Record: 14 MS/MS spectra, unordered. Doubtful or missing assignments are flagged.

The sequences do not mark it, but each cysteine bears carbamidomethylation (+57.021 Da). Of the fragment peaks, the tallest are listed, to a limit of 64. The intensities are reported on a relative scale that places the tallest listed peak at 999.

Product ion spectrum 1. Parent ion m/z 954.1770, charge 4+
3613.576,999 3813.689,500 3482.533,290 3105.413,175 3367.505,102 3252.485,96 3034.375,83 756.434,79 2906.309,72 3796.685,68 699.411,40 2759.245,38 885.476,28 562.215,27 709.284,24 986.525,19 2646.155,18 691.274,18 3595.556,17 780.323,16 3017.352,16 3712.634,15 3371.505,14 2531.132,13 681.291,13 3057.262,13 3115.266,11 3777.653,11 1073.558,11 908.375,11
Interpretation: TVMDDFAQFLDTCCKAADKDTCFSTEGPNLVTR (0.99)
Calculated mass: 3812.6790 Da
Taxon: Mus musculus
Observed mass: 3812.679 Da
Peak labels:
- b5, 562.22
- a6, 681.29
- b6-18, 691.27
- y6, 699.41
- b6, 709.28
- y7, 756.43
- b7, 780.32
- y8, 885.48
- b8, 908.38
- y9, 986.53
- y10, 1073.56
- y22, 2531.13
- y23, 2646.16
- y24, 2759.25
- y25, 2906.31
- y26-17, 3017.35
- y26, 3034.38
- y27, 3105.41
- b27, 3115.27
- y28, 3252.49
- y29, 3367.51
- y30, 3482.53
- y31-18, 3595.56
- y31, 3613.58
- y32, 3712.63
- parent, 3813.69

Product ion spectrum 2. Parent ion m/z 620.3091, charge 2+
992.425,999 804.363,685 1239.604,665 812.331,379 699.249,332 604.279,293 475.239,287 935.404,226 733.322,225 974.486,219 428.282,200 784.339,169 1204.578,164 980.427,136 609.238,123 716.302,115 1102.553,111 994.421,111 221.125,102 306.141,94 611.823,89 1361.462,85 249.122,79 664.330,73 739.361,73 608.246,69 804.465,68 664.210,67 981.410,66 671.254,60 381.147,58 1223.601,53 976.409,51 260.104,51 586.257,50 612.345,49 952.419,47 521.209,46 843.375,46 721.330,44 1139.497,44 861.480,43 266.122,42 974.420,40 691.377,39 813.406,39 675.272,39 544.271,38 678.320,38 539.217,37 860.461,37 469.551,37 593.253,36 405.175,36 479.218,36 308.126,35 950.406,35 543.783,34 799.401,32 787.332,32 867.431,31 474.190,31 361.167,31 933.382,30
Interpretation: HQDASCLPALK (0.99)
Calculated mass: 1238.6078 Da
Taxon: Mus musculus
Observed mass: 1238.604 Da
Peak labels:
- b2, 266.12
- b3, 381.15
- y4, 428.28
- b5-18, 521.21
- b5, 539.22
- a6, 671.25
- b6, 699.25
- a7, 784.34
- b7, 812.33
- a9, 952.42
- y9, 974.49
- b9, 980.43
- y10, 1102.55
- parent, 1239.60

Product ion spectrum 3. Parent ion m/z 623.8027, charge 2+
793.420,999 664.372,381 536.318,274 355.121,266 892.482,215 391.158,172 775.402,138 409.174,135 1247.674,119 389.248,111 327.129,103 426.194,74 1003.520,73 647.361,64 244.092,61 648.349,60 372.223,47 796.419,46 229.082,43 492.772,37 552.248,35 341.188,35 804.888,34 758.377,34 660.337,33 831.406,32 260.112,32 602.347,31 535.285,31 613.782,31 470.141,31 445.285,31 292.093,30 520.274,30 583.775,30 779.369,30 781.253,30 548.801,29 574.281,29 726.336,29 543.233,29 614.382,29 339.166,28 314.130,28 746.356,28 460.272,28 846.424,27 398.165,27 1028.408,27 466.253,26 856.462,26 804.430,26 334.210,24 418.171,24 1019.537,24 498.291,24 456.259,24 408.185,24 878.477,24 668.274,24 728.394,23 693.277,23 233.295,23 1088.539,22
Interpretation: (-17.03)-QDQVEQFLTR (0.99)
Calculated mass: 1245.5990 Da
Taxon: Mus musculus
Observed mass: 1245.591 Da
Peak labels:
- DQ internal, 244.09
- a3, 327.13
- b3, 355.12
- y3-17, 372.22
- y3, 389.25
- y4, 536.32
- y5, 664.37
- b6-18, 693.28
- y6-18, 775.40
- y6, 793.42
- y7, 892.48
- y8-17, 1003.52

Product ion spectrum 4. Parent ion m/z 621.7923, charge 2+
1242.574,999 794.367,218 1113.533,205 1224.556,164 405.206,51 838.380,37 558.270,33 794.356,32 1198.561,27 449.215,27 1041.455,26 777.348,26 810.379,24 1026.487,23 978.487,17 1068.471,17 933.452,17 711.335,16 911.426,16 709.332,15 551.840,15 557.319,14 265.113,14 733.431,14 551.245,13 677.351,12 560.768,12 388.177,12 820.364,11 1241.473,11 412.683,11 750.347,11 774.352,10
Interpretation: EYRPYETER (0.99)
Calculated mass: 1241.5677 Da
Taxon: Mus musculus
Observed mass: 1241.570 Da
Peak labels:
- y3-17, 388.18
- y3, 405.21
- b3, 449.22
- b5, 709.33
- y6-17, 777.35
- y6, 794.37
- a6, 810.38
- b6-18, 820.36
- b6, 838.38
- y7-17, 933.45
- b8, 1068.47
- y8, 1113.53
- parent, 1242.57

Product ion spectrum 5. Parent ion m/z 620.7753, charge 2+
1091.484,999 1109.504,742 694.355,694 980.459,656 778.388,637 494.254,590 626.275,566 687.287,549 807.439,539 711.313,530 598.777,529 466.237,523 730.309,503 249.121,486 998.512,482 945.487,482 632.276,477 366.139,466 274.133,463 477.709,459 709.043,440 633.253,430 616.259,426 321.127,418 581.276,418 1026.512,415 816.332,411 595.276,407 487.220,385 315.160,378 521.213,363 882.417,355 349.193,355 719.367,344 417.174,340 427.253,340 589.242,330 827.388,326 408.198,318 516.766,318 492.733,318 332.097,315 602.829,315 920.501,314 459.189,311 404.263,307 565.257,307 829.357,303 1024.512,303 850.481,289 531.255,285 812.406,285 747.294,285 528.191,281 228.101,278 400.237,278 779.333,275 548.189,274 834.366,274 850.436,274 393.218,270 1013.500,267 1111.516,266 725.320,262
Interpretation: MEMAFHEAFK (0.90)
Calculated mass: 1239.5417 Da
Taxon: Mus musculus
Observed mass: 1239.536 Da
Peak labels:
- y4, 494.25
- b6, 747.29
- y6, 778.39
- y8, 980.46
- y9-18, 1091.48
- y9, 1109.50

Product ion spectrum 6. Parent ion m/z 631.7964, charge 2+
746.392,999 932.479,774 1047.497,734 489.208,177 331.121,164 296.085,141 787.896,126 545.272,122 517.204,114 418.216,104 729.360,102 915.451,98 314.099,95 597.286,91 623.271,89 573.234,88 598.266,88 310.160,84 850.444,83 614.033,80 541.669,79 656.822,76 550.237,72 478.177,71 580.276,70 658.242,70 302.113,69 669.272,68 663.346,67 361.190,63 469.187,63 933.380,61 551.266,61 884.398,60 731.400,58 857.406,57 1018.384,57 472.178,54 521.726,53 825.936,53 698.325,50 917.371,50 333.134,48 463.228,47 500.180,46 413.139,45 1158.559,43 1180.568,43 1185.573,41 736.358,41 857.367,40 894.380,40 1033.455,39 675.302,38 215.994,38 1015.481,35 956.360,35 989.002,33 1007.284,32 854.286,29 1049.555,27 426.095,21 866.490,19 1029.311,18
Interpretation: SQDWISQGWR (0.90)
Calculated mass: 1261.5840 Da
Taxon: Mus musculus
Observed mass: 1261.578 Da
Peak labels:
- DW internal, 302.11
- b3-17, 314.10
- b3, 331.12
- y3, 418.22
- a4, 489.21
- b4-17, 500.18
- b4, 517.20
- y6-17, 729.36
- y6, 746.39
- b8-18, 884.40
- y7-17, 915.45
- y7, 932.48
- y8, 1047.50

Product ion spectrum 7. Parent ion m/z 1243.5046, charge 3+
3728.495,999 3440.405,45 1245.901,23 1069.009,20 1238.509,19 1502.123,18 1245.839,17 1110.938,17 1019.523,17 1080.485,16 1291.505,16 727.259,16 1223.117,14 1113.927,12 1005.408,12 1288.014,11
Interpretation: CQPGFHSLTEAGCRPCSCDPSGSTDECNVETGR (0.60)
Observed mass: 3727.492 Da
Peak labels:
- b19^2+, 1110.94
- y31, 3440.41
- parent, 3728.50

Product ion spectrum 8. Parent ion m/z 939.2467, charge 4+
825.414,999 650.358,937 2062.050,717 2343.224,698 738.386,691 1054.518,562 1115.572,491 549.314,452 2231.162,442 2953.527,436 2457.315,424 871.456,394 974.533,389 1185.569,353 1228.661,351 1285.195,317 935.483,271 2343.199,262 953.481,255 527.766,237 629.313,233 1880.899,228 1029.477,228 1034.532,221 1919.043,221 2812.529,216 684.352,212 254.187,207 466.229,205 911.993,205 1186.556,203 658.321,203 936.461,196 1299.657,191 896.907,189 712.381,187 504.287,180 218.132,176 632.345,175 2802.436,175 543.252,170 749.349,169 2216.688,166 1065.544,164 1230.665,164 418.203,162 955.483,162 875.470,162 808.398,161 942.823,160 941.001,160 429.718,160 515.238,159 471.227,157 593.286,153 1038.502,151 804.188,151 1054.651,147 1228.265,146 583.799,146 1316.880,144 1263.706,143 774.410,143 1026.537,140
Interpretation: ALHNLTPQVPEYIAMHVFPALLLMTQSPDLHTR (0.90)
Calculated mass: 3752.9535 Da
Taxon: Mus musculus
Observed mass: 3752.958 Da
Peak labels:
- MHVF internal, 515.24
- y9^2+, 527.77
- b5, 549.31
- y10^2+, 593.29
- b6-18, 632.35
- b6, 650.36
- y6, 738.39
- b14^2+, 774.41
- y7-17, 808.40
- y7, 825.41
- b8, 875.47
- y8-17, 936.46
- y8, 953.48
- b9, 974.53
- y9, 1054.52
- b20^2+, 1115.57
- y10, 1185.57
- b22^2+, 1228.66
- b23^2+, 1285.20
- b18, 2062.05
- b21, 2343.22

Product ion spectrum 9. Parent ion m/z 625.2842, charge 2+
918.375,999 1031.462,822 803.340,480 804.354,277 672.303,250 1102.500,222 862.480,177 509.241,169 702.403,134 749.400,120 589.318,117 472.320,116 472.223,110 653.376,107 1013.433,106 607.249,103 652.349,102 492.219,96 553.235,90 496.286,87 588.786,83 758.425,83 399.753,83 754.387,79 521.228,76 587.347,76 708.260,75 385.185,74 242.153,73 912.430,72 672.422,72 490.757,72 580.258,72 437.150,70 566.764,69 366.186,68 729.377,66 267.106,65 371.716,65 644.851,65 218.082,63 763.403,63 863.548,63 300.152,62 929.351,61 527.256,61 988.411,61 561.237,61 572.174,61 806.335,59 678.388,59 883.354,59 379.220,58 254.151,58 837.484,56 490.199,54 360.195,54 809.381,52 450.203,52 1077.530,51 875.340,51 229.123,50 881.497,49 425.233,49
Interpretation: FALDMYNYGR (0.99)
Calculated mass: 1248.5597 Da
Taxon: Mus musculus
Observed mass: 1248.554 Da
Peak labels:
- ALD internal, 300.15
- y4-17, 492.22
- y4, 509.24
- y5, 672.30
- y6, 803.34
- y7, 918.38
- y8-18, 1013.43
- y8, 1031.46
- y9, 1102.50

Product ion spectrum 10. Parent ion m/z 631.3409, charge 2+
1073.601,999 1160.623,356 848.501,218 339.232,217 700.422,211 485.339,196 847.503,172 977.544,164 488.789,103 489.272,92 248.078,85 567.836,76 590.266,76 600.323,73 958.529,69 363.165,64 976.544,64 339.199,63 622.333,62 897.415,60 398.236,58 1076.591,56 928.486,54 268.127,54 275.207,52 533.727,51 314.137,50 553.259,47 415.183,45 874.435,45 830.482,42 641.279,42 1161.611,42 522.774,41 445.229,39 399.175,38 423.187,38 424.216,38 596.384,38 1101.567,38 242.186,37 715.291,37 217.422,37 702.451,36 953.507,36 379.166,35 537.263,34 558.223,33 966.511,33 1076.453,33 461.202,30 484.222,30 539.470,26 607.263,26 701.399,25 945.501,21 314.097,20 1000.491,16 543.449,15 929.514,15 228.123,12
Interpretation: TSPEFSQPLKK (0.99)
Calculated mass: 1260.6714 Da
Taxon: Mus musculus
Observed mass: 1260.667 Da
Peak labels:
- LK internal, 242.19
- b3-18, 268.13
- y2, 275.21
- SPE internal, 314.14
- QPL internal, 339.20
- FSQ internal, 363.17
- b4, 415.18
- SPEF internal, 461.20
- y4, 485.34
- y5-17, 596.38
- parent-18^2+, 622.33
- y6, 700.42
- y7-17, 830.48
- y7, 847.50
- y8-18, 958.53
- y8, 976.54
- y9, 1073.60
- y10, 1160.62

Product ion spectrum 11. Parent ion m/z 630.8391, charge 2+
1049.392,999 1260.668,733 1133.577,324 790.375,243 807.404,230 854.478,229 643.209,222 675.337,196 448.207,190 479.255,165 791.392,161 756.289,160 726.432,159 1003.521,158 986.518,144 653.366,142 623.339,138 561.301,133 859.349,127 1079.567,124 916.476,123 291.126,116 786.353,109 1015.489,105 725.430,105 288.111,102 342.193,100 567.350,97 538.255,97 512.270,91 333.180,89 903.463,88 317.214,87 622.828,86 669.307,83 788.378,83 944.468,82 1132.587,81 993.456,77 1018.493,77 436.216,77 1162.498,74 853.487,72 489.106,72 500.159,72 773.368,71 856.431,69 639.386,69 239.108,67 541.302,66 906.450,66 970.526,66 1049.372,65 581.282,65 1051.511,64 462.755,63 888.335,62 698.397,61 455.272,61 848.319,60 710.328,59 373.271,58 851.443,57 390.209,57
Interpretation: KFMEGTLHLGK (0.90)
Calculated mass: 1259.6696 Da
Taxon: Mus musculus
Observed mass: 1259.664 Da
Peak labels:
- y3, 317.21
- y5, 567.35
- y7, 725.43
- b7-17, 790.38
- b7, 807.40
- y8, 854.48
- a8, 916.48
- b8, 944.47
- y10, 1132.59
- parent, 1260.67

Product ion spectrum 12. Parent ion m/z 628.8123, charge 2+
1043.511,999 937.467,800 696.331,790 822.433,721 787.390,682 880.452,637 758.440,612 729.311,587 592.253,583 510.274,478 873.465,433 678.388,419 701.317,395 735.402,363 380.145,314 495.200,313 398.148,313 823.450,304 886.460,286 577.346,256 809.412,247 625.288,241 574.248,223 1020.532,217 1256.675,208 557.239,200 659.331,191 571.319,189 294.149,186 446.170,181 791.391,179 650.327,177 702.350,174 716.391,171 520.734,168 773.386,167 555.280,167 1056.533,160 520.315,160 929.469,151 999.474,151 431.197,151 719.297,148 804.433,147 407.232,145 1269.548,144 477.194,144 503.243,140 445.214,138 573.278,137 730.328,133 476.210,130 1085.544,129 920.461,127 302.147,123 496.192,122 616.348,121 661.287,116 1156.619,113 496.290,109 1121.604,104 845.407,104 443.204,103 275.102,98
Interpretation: ATFDSGTGLLM(+15.99)K (0.99)
Calculated mass: 1255.6118 Da
Taxon: Mus musculus
Observed mass: 1255.610 Da
Peak labels:
- y2, 294.15
- b3-18, 302.15
- y3, 407.23
- y4, 520.32
- y5, 577.35
- y6, 678.39
- b8-18, 719.30
- y7, 735.40
- y8-64, 758.44
- y8-18, 804.43
- y8, 822.43
- y9-64, 873.47
- y9, 937.47
- y10-64, 1020.53

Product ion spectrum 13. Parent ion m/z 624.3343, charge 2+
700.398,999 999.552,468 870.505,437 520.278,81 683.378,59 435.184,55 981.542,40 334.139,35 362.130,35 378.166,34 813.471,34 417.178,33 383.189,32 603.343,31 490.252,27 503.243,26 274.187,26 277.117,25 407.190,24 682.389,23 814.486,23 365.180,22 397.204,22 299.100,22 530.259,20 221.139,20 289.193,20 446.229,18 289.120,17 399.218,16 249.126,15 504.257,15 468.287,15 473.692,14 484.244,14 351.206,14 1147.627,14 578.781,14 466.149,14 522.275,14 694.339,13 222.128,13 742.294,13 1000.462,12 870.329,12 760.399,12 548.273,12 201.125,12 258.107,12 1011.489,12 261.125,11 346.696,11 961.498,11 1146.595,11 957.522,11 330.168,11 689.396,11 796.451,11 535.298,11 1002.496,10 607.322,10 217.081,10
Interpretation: TFEGLPLSEVR (0.99)
Calculated mass: 1246.6558 Da
Taxon: Mus musculus
Observed mass: 1246.654 Da
Peak labels:
- LS internal, 201.13
- SE internal, 217.08
- b2, 249.13
- y2, 274.19
- FE internal, 277.12
- LSE internal, 330.17
- FEG internal, 334.14
- b3, 378.17
- a4, 407.19
- b4-18, 417.18
- b4, 435.18
- a5, 520.28
- b5-18, 530.26
- b5, 548.27
- y5, 603.34
- y6-18, 682.39
- y6-17, 683.38
- y6, 700.40
- y7-17, 796.45
- y7, 813.47
- y8, 870.51
- y9-18, 981.54
- y9, 999.55
- y10, 1146.60

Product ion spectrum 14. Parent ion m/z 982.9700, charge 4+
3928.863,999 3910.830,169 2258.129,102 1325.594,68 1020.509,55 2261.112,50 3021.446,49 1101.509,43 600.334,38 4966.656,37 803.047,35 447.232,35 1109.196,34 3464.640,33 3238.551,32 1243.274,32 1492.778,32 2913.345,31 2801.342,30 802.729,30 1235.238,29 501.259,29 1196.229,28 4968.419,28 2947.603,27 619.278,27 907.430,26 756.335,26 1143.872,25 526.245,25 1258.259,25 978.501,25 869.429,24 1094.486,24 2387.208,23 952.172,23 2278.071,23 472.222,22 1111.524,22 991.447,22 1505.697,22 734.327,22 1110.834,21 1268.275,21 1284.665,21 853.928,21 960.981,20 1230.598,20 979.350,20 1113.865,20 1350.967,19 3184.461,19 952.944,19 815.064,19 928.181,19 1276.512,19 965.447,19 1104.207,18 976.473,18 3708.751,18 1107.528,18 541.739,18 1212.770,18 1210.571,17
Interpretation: KVDSAVFCLCLDDFPMKDLVHLSHTMLHGDGTNR (0.90)
Calculated mass: 3927.8529 Da
Taxon: Mus musculus
Observed mass: 3927.851 Da
Peak labels:
- y4, 447.23
- b5, 501.26
- b6, 600.33
- y6, 619.28
- y7, 756.34
- y21^3+, 802.73
- y8, 869.43
- b8, 907.43
- b9, 1020.51
- y10, 1101.51
- b28^3+, 1104.21
- y31^3+, 1196.23
- y12, 1325.59
- b13-18, 1505.70
- b30-18, 3464.64
- parent, 3928.86

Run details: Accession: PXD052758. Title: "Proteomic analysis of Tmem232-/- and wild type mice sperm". Species sampled: Mus musculus. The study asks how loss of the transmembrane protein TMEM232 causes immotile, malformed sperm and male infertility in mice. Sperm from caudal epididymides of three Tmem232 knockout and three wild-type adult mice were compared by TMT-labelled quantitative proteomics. The peptides result from digestion with trypsin. Acquired on timsTOF Pro. Processing: isotope clusters collapsed and converted to charge 1; other peaks left as measured.